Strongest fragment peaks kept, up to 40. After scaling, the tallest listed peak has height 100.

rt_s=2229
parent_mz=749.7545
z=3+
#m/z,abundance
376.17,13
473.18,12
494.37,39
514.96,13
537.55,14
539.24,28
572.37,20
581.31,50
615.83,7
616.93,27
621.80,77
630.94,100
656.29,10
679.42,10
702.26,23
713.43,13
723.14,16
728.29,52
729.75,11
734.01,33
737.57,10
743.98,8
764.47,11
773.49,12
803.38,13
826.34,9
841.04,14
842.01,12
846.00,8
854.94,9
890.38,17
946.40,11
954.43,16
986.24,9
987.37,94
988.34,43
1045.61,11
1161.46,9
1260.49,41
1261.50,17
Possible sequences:
1) [TMT6plex]-ERGLEFLSVPSTYYK[TMT6plex] (confidence 0.99)
Calculated mass: 2246.2353 Da | Precursor error: +2.8 ppm | Intensity explained: 71% | Backbone bonds with an ion: 8 of 14 | Protein match: 4-hydroxyphenylpyruvate dioxygenase (HPD, P32754) | Position in protein: 283-297 | Measured neutral mass: 2246.242 Da | Residues whose order the peaks leave open: E1-L7
Interpreted peaks: y1 = 376.17, y6^2 = 494.37, b7^2 = 537.55, y2 = 539.24, b8-H2O^2 or b3 = 572.37, b8^2 = 581.31, b9-H2O^2 = 621.80, b9^2 = 630.94, b10^2 = 679.42, y3 = 702.26, b11^2 = 723.14, prec-H2O^3 = 743.98, b12-H2O^2 = 764.47, b12^2 = 773.49, y4 = 803.38, b13-H2O^2 = 846.00, b13^2 = 854.94, y5 = 890.38, y6 = 987.37, y6+i = 988.34, b8 = 1161.46, b9 = 1260.49, b9+i = 1261.50

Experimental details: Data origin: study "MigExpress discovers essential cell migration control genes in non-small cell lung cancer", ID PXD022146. Species sampled: Homo sapiens. The sample: material: cultured cells (cell lysate); medium: RPMI with 10% FBS. Enzyme: trypsin. Fragmentation by CID; spectra measured on Orbitrap Fusion Lumos. Low-resolution MS/MS; allow 0.5 m/z on fragment masses.